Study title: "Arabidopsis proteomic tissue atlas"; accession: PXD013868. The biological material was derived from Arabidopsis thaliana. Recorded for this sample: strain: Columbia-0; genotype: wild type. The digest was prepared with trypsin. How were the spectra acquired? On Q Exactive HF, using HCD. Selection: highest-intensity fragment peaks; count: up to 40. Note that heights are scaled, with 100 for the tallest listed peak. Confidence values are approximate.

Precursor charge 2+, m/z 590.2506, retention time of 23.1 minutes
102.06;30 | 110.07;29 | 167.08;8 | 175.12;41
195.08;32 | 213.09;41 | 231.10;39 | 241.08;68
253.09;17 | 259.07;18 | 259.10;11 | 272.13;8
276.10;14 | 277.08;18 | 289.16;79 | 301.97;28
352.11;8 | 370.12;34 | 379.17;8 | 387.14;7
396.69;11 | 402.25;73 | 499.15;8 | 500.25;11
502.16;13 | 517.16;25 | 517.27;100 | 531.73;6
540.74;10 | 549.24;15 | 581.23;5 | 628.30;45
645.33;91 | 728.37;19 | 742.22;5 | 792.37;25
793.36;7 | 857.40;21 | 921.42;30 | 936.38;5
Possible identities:
  EEEM(ox)QDLNR - secure, 99%
PTMs: oxidation on M4
Molecular formula: C45H74N14O21S
Monoisotopic mass: 1178.4874 Da
Precursor mass error: -0.6 ppm
Backbone bonds with an ion: 7 of 8
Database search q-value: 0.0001
Measured neutral mass: 1178.487 Da
Order not fixed by the main ion series: none
Peak labels:
102.06 → a1
175.12 → y1
231.10 → a2
241.08 → b2-H2O
259.07 → EM(ox)-H2O internal
259.10 → b2
272.13 → y2-NH3
276.10 → M(ox)Q internal
277.08 → EM(ox) internal
289.16 → y2
370.12 → b3-H2O
396.69 → y6^2
402.25 → y3
500.25 → y4-NH3
517.16 → b4-H2O
517.27 → y4
628.30 → y5-NH3
645.33 → y5
728.37 → y6-CH4SO
792.37 → y6
921.42 → y7